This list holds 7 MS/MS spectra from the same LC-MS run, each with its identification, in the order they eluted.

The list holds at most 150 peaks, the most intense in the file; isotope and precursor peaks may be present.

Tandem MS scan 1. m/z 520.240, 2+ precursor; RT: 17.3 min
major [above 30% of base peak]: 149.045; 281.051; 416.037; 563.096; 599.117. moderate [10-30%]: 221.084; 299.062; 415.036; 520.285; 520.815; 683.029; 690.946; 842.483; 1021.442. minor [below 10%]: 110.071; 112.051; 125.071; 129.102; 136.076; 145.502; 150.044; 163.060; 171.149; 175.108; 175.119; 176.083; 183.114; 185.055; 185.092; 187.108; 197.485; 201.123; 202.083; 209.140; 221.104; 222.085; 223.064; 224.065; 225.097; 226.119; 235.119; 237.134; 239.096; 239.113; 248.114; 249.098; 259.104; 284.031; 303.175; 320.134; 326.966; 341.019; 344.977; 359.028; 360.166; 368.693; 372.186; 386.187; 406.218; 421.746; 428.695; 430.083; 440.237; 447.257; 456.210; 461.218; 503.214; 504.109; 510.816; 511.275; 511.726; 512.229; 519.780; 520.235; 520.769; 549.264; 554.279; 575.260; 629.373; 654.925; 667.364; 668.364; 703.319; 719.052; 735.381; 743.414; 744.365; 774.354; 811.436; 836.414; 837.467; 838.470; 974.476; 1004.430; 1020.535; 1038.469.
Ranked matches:
1) QHAQNTHGF	90%
Annotated peaks: imm(H) (110.071) | b_2-NH3+ (249.098) | parent-NH3++ (511.726) | y_7+ (774.354) | b_8-H2O++ (428.695) | y_5+ (575.260) | b_2-H2O+ (248.114) | y_3+ (360.166) | y_6+ (703.319) | y_8++ (456.210) | y_4+ (461.218) | b_3-NH3+ (320.134) | parent-NH3++ 13C (512.229)

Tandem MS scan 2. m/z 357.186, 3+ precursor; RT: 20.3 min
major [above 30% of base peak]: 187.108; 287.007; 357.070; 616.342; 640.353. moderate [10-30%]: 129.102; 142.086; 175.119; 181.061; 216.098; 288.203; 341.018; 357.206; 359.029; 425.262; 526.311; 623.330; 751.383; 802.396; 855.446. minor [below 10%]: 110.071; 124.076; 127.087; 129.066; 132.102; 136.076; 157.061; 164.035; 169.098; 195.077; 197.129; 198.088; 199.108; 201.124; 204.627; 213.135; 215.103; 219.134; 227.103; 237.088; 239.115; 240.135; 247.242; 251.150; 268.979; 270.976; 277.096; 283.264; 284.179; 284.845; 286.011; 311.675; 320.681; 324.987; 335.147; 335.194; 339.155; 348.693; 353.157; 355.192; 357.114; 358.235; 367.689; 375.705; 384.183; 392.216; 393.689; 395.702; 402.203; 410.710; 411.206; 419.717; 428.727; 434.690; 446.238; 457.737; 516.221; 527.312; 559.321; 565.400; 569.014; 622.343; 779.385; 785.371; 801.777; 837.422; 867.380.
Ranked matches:
1) DVSQNTHLR	99%
Annotated peaks: a_2+ (187.108) | y_5+ (640.353) | y_6-NH3+ (751.383) | y_7+ (855.446) | y_1+ (175.119) | y_2+ (288.203) | y_4+ (526.311) | internal SQ (216.098) | y_3+ (425.262) | y_5-NH3+ (623.330) | imm(H) (110.071) | y_6-H2O++ (375.705) | internal NTH (353.157) | y_5-H2O++ (311.675) | y_3++ (213.135) | y_5++ (320.681) | y_5-H2O+ (622.343) | internal HL (251.150) | internal SQ-H2O (198.088) | internal NTH-H2O (335.147) | internal TH (239.115) | y_7-NH3++ (419.717) | b_2+ (215.103) | y_4+ 13C (527.312)

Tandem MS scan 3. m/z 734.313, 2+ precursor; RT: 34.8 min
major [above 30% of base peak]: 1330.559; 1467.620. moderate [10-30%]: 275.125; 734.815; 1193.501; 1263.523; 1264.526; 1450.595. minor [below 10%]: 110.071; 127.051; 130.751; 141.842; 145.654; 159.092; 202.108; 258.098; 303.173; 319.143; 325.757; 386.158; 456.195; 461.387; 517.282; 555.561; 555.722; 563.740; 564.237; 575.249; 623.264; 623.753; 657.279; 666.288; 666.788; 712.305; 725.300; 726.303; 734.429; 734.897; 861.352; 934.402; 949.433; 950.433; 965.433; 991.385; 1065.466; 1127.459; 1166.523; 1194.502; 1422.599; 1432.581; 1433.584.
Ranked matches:
1) HHEDRQMNTNW	99%
Annotated peaks: parent+ (1467.620) | y_10+ (1330.559) | y_9+ (1193.501) | b_10+ (1263.523) | b_10+ 13C (1264.526) | b_2+ (275.125) | imm(H) (110.071) | parent-H2O++ (725.300) | y_7+ (949.433) | b_10-H2O++ (623.264) | b_9++ (575.249) | imm(W) (159.092) | b_7+ (934.402) | b_5-H2O+ (657.279) | y_9+ 13C (1194.502) | b_3-H2O+ (386.158) | b_10-NH3++ (623.753) | y_2+ (319.143) | y_7+ 13C (950.433)

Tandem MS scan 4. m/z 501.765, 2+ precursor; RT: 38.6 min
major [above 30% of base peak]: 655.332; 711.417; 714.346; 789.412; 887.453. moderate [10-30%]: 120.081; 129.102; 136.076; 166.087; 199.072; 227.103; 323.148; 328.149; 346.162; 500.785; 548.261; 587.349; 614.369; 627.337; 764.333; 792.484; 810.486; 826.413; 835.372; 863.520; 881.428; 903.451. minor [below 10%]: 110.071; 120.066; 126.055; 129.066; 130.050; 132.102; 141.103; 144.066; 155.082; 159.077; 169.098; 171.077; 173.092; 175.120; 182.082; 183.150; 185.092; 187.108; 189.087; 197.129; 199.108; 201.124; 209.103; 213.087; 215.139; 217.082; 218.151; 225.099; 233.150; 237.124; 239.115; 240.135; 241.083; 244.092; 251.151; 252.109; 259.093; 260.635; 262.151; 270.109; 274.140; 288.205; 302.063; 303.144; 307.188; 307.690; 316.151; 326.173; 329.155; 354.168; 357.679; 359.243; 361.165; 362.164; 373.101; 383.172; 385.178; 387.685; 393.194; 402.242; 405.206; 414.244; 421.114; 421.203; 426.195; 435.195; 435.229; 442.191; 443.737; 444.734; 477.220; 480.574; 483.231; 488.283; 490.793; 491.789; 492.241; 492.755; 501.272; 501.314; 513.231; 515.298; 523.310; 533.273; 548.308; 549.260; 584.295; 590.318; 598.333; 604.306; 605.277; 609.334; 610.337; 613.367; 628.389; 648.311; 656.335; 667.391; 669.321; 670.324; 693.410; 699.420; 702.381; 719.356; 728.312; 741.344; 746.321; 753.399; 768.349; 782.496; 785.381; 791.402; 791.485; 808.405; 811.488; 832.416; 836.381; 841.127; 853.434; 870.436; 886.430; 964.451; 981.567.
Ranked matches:
1) VNSDVEALR	90%
Annotated peaks: y_7+ (789.412) | y_8+ (903.451) | y_5+ (587.349) | y_4+ (488.283) | y_1+ (175.120) | y_6+ (702.381) | y_8-NH3+ (886.430) | parent-H2O++ (492.755) | y_3+ (359.243) | y_2+ (288.205)

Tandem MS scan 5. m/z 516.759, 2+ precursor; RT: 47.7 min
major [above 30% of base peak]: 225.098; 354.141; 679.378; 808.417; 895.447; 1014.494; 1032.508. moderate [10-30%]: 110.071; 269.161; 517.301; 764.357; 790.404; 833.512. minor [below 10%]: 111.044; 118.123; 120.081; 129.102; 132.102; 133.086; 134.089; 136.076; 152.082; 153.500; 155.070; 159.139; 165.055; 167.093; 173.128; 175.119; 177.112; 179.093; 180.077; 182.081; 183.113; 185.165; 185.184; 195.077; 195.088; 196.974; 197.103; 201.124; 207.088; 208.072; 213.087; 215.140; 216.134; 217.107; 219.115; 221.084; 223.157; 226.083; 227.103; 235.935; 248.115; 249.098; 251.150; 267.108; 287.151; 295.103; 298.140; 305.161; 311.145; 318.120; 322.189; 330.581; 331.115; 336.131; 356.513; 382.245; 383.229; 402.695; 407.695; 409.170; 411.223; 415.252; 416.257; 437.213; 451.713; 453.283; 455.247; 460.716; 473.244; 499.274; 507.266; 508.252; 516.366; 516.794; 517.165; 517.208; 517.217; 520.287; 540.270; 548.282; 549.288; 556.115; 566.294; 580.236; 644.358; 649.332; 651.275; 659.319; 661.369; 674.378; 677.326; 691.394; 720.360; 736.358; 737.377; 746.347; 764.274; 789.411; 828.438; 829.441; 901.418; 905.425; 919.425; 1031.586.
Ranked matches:
1) SHEPEAIHI	99%
Annotated peaks: parent+ (1032.508) | b_2+ (225.098) | y_6+ (679.378) | y_7+ (808.417) | b_3+ (354.141) | imm(H) (110.071) | y_2+ (269.161) | b_7+ (764.357) | y_7-H2O+ (790.404) | b_8+ (901.418) | b_6+ (651.275) | internal PEAIH (548.282) | y_8++ (473.244) | a_2+ (197.103) | b_3-H2O+ (336.131) | b_2-H2O+ (207.088) | y_2-H2O+ (251.150) | y_3+ (382.245) | internal PEAI (411.223) | y_4+ (453.283) | internal PEA (298.140) | y_6-H2O+ (661.369) | a_7+ (736.358) | internal HE-H2O (249.098) | b_5+ (580.236) | internal AIH (322.189) | internal HE (267.108) | y_1+ (132.102) | b_7-H2O+ (746.347) | internal EP (227.103) | internal PEAIH 13C (549.288)

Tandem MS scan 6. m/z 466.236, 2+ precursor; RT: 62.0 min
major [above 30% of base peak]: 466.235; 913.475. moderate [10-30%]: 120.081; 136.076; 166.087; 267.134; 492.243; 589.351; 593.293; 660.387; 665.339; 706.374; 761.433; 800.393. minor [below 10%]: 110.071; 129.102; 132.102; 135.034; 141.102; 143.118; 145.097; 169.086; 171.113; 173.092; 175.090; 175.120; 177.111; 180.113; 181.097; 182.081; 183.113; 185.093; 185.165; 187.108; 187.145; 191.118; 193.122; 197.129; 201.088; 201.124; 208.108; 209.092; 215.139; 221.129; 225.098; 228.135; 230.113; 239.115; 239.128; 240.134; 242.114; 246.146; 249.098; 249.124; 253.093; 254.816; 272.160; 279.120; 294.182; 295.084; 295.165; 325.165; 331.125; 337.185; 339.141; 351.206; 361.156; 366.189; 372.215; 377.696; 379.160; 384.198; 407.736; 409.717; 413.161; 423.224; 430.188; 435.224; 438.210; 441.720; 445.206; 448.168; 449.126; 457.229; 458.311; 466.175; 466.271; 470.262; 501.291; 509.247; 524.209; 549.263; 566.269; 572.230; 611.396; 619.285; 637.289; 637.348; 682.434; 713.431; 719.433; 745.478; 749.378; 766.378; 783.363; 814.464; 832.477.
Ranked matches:
1) SHNVAGVTF	99%
Annotated peaks: parent++ (466.235) | imm(F) (120.081) | b_7+ (665.339) | y_1+ (166.087) | y_2+ (267.134) | b_6+ (566.269) | b_8+ (766.378) | b_2+ (225.098) | b_4+ (438.210) | b_5+ (509.247) | parent-H2O++ (457.229) | imm(H) (110.071) | b_3+ (339.141) | y_4+ (423.224) | y_2-H2O+ (249.124)

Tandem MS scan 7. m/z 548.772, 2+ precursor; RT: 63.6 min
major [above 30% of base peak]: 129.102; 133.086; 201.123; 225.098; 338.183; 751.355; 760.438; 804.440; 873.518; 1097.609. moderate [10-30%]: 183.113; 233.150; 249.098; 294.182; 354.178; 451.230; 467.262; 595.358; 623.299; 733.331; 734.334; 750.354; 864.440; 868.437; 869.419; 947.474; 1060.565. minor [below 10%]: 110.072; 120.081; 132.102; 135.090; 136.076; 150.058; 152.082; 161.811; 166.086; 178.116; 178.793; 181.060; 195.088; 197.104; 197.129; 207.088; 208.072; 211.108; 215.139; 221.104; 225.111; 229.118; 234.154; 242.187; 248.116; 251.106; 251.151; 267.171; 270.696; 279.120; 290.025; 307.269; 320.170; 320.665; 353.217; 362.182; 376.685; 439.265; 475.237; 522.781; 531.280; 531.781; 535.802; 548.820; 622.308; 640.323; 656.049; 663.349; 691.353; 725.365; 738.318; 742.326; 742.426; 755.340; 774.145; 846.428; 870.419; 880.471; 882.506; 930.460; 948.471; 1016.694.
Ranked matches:
1) EVIDKFNTM	90%
Annotated peaks: a_2+ (201.123) | b_8+ (947.474) | y_7+ (868.437) | imm(F) (120.081) | b_8+ 13C (948.471) | b_2+ (229.118) | y_1+ (150.058) | b_8-NH3+ (930.460) | y_6+ (755.340) | y_5+ (640.323) | b_7+ (846.428) | y_5-H2O+ (622.308) | b_2-H2O+ (211.108) | y_6-NH3+ (738.318) | y_2+ (251.106) | y_5++ (320.665) | y_8-H2O++ (475.237)

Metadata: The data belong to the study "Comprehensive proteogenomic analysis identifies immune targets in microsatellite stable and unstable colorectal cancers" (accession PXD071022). Source species: Homo sapiens. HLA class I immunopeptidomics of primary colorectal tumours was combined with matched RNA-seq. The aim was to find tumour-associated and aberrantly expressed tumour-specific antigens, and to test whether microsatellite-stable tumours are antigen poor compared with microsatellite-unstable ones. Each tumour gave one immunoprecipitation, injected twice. Sample details: material: primary tumor tissue (colon); clinical group: colorectal adenocarcinoma; extract: HLA class I peptides (W6/32 immunoprecipitation). Digestion enzyme: none used. Instrument: Orbitrap Ascend.